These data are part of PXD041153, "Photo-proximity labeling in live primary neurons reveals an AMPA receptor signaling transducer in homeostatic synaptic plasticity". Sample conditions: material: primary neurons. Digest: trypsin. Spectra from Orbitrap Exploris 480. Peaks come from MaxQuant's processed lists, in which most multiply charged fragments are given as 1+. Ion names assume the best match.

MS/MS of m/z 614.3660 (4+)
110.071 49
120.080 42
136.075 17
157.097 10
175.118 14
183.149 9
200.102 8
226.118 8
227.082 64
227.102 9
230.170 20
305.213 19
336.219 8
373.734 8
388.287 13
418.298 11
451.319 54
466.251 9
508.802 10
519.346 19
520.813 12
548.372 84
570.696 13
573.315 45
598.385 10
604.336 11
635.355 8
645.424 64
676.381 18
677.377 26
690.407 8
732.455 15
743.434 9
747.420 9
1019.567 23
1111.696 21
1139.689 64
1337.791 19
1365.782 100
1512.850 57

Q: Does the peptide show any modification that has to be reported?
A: Yes, it is modified: a TMTpro tag on the N-terminus, a TMTpro tag on K2 and a TMTpro tag on K14.

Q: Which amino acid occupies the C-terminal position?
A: K, lysine.

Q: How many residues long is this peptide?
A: 14 amino acid residues.

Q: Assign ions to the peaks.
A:
120.080: Imm-F
227.102: int PE
305.213: cleaved tag
451.319: y1
520.813: b4^2
548.372: y2
645.424: y3
732.455: y4
1111.696: a5
1139.689: b5
1337.791: a7
1365.782: b7
1512.850: b8

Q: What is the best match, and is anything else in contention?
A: {"(tmtpro)-SK(tmtpro)ESVPEFPLSPPK(tmtpro)": "confident"}

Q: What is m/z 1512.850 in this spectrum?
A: Identity of m/z 1512.850: b8 - the first 8 residues (SKESVPEF), charge 1+.